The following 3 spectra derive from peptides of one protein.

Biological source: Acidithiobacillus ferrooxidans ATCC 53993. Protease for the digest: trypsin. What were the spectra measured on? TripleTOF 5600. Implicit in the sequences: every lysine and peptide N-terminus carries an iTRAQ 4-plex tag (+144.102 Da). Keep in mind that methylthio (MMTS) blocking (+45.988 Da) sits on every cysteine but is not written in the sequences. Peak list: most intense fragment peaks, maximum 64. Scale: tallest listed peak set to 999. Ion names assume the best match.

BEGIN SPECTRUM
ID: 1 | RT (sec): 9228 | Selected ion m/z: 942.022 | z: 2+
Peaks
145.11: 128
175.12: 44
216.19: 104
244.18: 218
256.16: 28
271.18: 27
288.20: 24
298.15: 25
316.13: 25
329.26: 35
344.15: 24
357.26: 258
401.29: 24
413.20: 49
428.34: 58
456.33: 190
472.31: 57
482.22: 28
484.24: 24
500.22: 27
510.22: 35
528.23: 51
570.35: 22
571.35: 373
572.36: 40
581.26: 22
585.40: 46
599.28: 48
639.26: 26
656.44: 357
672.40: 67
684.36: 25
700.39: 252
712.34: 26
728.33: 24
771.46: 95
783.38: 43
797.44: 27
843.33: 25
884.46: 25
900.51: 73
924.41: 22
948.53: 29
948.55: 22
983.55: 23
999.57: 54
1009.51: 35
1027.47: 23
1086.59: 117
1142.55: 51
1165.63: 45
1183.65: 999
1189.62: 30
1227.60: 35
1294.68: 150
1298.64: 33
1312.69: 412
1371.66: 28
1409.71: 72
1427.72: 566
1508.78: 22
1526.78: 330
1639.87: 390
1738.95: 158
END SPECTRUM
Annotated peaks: {"y11": 1183.65, "y13": 1427.72, "y12": 1312.69, "y15": 1639.87, "b4": 571.35, "y6": 656.44, "y14": 1526.78, "b2": 357.26, "b5": 700.39, "b1": 244.18, "b3": 456.33, "y12-H2O": 1294.68, "y10": 1086.59, "a1": 216.19, "y7": 771.46, "y8": 900.51, "y13-H2O": 1409.71, "a5": 672.40, "a3": 428.34, "y4": 472.31, "y9": 999.57, "internal PSVED": 528.23, "y5": 585.40, "y11-H2O": 1165.63, "y1": 175.12, "b10": 1227.60, "a2": 329.26, "b11": 1298.64, "internal AIA": 256.16, "y2-NH3": 271.18, "b6": 797.44, "b7": 884.46, "y2": 288.20, "y3": 401.29, "b8": 983.55, "y14-H2O": 1508.78}
ID: VLVDEPSVEDAIAILR (confident, 99%)

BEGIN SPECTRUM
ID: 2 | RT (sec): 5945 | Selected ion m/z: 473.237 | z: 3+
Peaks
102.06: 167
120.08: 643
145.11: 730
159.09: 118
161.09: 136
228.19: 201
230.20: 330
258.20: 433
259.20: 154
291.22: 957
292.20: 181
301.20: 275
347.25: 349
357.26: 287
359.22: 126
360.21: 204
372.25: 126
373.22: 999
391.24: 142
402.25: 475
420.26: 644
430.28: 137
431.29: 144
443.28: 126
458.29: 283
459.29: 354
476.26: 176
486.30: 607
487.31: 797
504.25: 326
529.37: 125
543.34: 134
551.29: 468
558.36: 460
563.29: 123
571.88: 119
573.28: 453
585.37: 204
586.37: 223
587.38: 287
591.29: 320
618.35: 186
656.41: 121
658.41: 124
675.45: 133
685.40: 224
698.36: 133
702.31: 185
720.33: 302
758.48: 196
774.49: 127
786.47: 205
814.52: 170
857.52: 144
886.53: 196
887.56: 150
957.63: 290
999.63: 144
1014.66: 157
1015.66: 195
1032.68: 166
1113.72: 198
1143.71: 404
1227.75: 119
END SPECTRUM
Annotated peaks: {"b2": 373.22, "y1": 291.22, "y2": 420.26, "F immonium": 120.08, "y2-H2O": 402.25, "y3": 551.29, "b4-H2O": 573.28, "b1": 258.20, "a1": 230.20, "b3": 504.25, "b4": 591.29, "b5": 720.33, "b5-H2O": 702.31, "a3": 476.26, "y4": 698.36, "a4": 563.29}
ID: IDMSEFMEK (confident, 99%)

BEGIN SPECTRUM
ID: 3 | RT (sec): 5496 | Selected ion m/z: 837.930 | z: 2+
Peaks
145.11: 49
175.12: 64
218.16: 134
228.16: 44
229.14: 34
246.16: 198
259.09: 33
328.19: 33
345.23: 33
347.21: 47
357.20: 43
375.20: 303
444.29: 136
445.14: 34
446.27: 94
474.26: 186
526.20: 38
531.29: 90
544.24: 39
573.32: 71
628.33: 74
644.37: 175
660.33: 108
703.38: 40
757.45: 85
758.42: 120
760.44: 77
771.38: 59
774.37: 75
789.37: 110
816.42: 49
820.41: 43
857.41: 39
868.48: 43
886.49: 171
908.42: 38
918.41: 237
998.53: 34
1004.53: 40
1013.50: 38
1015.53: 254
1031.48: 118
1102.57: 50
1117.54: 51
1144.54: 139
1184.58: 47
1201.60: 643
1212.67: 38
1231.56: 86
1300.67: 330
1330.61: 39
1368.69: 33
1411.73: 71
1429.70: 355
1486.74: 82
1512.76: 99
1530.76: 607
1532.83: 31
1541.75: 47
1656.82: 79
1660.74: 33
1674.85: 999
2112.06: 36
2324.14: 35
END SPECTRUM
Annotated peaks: {"parent": 1674.85, "y11": 1201.60, "b12": 1429.70, "y12": 1300.67, "b2": 375.20, "y9": 1015.53, "b7": 918.41, "b1": 246.16, "b3": 474.26, "y6": 644.37, "y8": 886.49, "y4": 444.29, "a1": 218.16, "b8": 1031.48, "b6": 789.37, "b5": 660.33, "a3": 446.27, "b4": 531.29, "b10": 1231.56, "y7": 757.45, "b12-H2O": 1411.73, "y5": 573.32, "y1": 175.12, "y11-NH3": 1184.58, "a2": 347.21, "y8-H2O": 868.48, "b8-H2O": 1013.50, "y9-NH3": 998.53, "internal EE": 259.09, "y3-NH3": 328.19}
ID: TEVGEEEIAEVVAR (confident, 99%)

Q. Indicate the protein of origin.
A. Chaperone protein ClpB (clpB, A0A2W1KKW6).

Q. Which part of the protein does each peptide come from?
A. VLVDEPSVEDAIAILR (336-351), TEVGEEEIAEVVAR (534-547), IDMSEFMEK (637-645).

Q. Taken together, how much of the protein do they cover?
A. Sequence coverage: 39/866 residues, 5%.